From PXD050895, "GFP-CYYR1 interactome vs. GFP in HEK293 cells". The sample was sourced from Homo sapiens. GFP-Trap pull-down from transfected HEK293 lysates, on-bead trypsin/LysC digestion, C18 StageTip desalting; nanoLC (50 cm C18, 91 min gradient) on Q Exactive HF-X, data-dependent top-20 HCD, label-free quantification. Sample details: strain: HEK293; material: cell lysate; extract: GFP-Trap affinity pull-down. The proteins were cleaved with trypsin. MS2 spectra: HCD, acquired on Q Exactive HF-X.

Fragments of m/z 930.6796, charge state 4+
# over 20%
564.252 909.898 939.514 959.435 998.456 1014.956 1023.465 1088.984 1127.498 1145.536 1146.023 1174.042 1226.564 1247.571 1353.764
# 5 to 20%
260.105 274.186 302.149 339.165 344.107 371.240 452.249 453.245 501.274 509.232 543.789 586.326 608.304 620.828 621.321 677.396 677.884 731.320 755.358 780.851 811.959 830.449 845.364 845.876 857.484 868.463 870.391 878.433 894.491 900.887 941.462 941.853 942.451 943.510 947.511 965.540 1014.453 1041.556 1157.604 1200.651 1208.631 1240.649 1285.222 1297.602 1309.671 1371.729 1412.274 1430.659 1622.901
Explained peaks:
y2 274.186
y7 830.449
y12^2 731.320
y13^2 780.851
y15^2 909.898
y16^2 959.435
y17^2 1023.465
y18^2 1088.984
y19^2 1145.536
y20^2 1174.042
y21^2 1247.571
b4 509.232
b5 608.304
b6 755.358
b7 870.391
b9 998.456
b10 1127.498
b10^2 564.252
b11 1226.564
b13 1430.659
y15-H2O^2 900.887
y17-H2O^2 1014.453
y17-NH3^2 1014.956
b17-H2O^2 942.451
internal-MQ 260.105
Call: LEHEVFDAGEVFGIMQVEEVEEEEDEAAREVR
Conf.: confident
Lower-ranked matches: nothing close
Modified residues: none
Calculated mass: 3718.6945 Da
Precursor mass error: -1.4 ppm
Protein's organism: Homo sapiens